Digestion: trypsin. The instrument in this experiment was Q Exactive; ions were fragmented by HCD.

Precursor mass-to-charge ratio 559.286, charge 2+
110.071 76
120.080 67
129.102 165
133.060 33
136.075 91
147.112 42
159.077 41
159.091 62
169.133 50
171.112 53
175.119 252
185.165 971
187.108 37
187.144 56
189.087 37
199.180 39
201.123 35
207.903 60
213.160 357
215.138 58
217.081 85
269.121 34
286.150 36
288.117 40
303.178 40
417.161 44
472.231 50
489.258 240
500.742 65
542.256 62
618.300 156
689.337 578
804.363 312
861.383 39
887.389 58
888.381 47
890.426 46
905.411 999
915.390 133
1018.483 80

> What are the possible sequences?
1. VLTDAEWQR (99%)

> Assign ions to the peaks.
905.411  y7+
185.165  a2+
689.337  y5+
213.160  b2+
804.363  y6+
175.119  y1+
489.258  y3+
618.300  y4+
217.081  internal-TD
500.742  y8-H2O++
159.091  W immonium
215.138  internal-LT
187.144  internal-LT-CO
472.231  y3-NH3+
888.381  y7-NH3+
417.161  internal-TDAE
303.178  y2+
288.117  internal-TDA
189.087  internal-TD-CO
286.150  y2-NH3+

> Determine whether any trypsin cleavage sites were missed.
The peptide contains none.

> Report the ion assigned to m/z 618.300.
The ion at m/z 618.300 is y4+, corresponding to the last 4 residues (EWQR), charge 1+.

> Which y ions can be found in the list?
y1, y2, y3, y4, y5, y6 and y7.